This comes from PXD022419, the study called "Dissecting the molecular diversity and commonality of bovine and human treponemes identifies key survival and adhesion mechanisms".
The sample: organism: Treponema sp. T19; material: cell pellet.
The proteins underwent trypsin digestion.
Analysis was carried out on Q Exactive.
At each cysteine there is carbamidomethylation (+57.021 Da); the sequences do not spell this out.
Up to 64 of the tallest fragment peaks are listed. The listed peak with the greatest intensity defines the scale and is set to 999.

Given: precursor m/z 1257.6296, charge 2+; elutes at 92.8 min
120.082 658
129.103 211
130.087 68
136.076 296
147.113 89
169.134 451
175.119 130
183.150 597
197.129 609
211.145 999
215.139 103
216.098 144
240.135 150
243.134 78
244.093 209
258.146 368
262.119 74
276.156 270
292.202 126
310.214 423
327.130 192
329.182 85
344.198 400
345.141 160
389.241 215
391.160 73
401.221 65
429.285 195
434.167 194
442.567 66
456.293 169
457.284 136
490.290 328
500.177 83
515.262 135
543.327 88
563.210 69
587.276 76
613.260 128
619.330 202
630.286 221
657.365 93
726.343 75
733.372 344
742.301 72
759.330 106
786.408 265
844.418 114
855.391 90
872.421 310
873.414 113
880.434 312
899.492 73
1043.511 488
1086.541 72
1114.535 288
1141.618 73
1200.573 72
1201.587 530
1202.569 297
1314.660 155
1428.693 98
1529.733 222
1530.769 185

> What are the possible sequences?
LPVFGNDEITNLSAYFNETIEK (0.99)

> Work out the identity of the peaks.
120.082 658 imm(F)
129.103 211 y1-18
130.087 68 y1-17
136.076 296 imm(Y)
147.113 89 y1
169.134 451 internal PV-28
175.119 130 unknown
183.150 597 a2
197.129 609 internal PV
211.145 999 b2
215.139 103 internal IT
216.098 144 internal TN
240.135 150 unknown
243.134 78 internal EI
244.093 209 internal NE
258.146 368 y2-18
262.119 74 internal FN
276.156 270 y2
292.202 126 b3-18
310.214 423 b3
327.130 192 internal NET-18
329.182 85 internal ITN
344.198 400 internal PVF
345.141 160 internal NET
389.241 215 y3
391.160 73 internal FNE
401.221 65 internal PVFG
429.285 195 a4
434.167 194 internal FGND
442.567 66 unknown
456.293 169 unknown
457.284 136 b4
490.290 328 y4
500.177 83 unknown
515.262 135 internal PVFGN
543.327 88 unknown
563.210 69 unknown
587.276 76 unknown
613.260 128 unknown
619.330 202 y5
630.286 221 internal PVFGND
657.365 93 unknown
726.343 75 b7-17
733.372 344 y6
742.301 72 unknown
759.330 106 unknown
786.408 265 unknown
844.418 114 a8
855.391 90 b8-17
872.421 310 b8
873.414 113 unknown
880.434 312 y7
899.492 73 unknown
1043.511 488 y8
1086.541 72 b10
1114.535 288 y9
1141.618 73 unknown
1200.573 72 b11
1201.587 530 y10
1202.569 297 unknown
1314.660 155 y11
1428.693 98 y12
1529.733 222 y13
1530.769 185 unknown

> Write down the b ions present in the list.
b2, b3, b4, b8, b10 and b11.

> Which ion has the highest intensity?
That peak, m/z 211.145, is b2: the first 2 residues (LP), charge 1+.

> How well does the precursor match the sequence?
The computed m/z is 1257.6236; the error is therefore +4.8 ppm.

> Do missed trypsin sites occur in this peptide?
No, none.